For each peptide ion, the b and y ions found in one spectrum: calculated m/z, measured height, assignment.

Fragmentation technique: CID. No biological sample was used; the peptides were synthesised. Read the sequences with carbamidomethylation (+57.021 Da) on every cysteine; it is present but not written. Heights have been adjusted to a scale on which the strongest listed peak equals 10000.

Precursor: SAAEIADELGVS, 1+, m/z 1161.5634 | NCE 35
peak 658.304 / 100 b7, peak 787.347 / 700 b8, peak 900.431 / 1600 b9, peak 957.452 / 2200 b10, peak 1056.521 / 10000 b11

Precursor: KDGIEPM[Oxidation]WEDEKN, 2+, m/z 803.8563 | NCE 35
peak 244.129 / 1111 b2, peak 261.156 / 555 y2, peak 390.198 / 3057 y3, peak 394.186 / 278 b7++, peak 414.235 / 1111 b4, peak 484.195 / 278 y7++,
peak 505.225 / 1111 y4, peak 543.277 / 8613 b5, peak 634.268 / 1111 y5, peak 640.330 / 278 b6, peak 673.782 / 1389 b11++, peak 682.295 / 555 y11++,
peak 737.830 / 4167 b12++, peak 739.809 / 555 y12++, peak 787.365 / 6113 b7, peak 820.347 / 1111 y6, peak 967.383 / 278 y7, peak 973.445 / 1389 b8,
peak 1064.435 / 10000 y8, peak 1102.487 / 2222 b9, peak 1193.478 / 1666 y9, peak 1217.514 / 6665 b10, peak 1346.557 / 4722 b11, peak 1363.583 / 1945 y11,
peak 1478.610 / 1389 y12

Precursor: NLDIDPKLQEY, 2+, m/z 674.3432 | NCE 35
peak 228.134 / 4399 b2, peak 311.124 / 800 y2, peak 343.161 / 4700 b3, peak 439.182 / 600 y3, peak 455.256 / 100 b8++, peak 456.245 / 3401 b4,
peak 519.285 / 300 b9++, peak 552.266 / 500 y4, peak 560.780 / 200 y9++, peak 571.272 / 4800 b5, peak 583.806 / 6602 b10++, peak 617.322 / 600 y10++,
peak 680.361 / 300 y5, peak 777.414 / 10000 y6, peak 796.420 / 400 b7, peak 892.441 / 8301 y7, peak 909.504 / 1200 b8, peak 1005.525 / 3799 y8,
peak 1037.563 / 4199 b9, peak 1120.552 / 7402 y9, peak 1166.605 / 1100 b10

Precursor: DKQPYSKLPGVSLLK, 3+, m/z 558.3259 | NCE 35
peak 244.129 / 1100 b2, peak 260.197 / 100 y2, peak 357.231 / 4600 y7++, peak 372.188 / 1801 b3, peak 373.281 / 200 y3, peak 413.773 / 1500 y8++,
peak 424.219 / 200 b7++, peak 460.313 / 300 y4, peak 477.821 / 300 y9++, peak 480.761 / 3201 b8++, peak 521.337 / 500 y10++, peak 529.287 / 200 b9++,
peak 602.869 / 400 y11++, peak 607.332 / 200 b11++, peak 616.403 / 1100 y6, peak 632.304 / 200 b5, peak 651.395 / 6899 y12++, peak 707.390 / 3401 b13++,
peak 713.456 / 10000 y7, peak 715.424 / 2400 y13++, peak 719.336 / 300 b6, peak 763.932 / 700 b14++, peak 826.540 / 1000 y8, peak 847.431 / 1000 b7,
peak 954.635 / 100 y9, peak 960.515 / 1000 b8, peak 1041.667 / 200 y10

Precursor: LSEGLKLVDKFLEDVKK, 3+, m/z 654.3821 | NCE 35
peak 201.123 / 400 b2, peak 275.208 / 500 y2, peak 330.166 / 100 b3, peak 374.276 / 3101 y3, peak 387.187 / 400 b4, peak 439.753 / 2200 y7++,
peak 489.303 / 1400 y4, peak 500.271 / 700 b5, peak 503.800 / 4099 y8++, peak 542.324 / 700 b10++, peak 561.314 / 900 y9++, peak 610.848 / 2600 y10++,
peak 615.858 / 1899 b11++, peak 618.346 / 3401 y5, peak 628.366 / 900 b6, peak 667.390 / 600 y11++, peak 672.400 / 800 b12++, peak 731.430 / 7500 y6,
peak 736.922 / 2100 b13++, peak 741.451 / 1200 b7, peak 787.979 / 1200 y13++, peak 794.435 / 6401 b14++, peak 816.490 / 7202 y14++, peak 840.519 / 2300 b8,
peak 843.969 / 3201 b15++, peak 878.498 / 5200 y7, peak 881.011 / 9600 y15++, peak 908.017 / 10000 b16++, peak 924.527 / 7500 y16++, peak 955.546 / 4600 b9,
peak 1006.593 / 800 y8, peak 1083.641 / 1700 b10, peak 1121.620 / 400 y9, peak 1220.688 / 200 y10, peak 1230.709 / 300 b11, peak 1333.773 / 200 y11,
peak 1343.793 / 100 b12, peak 1587.863 / 100 b14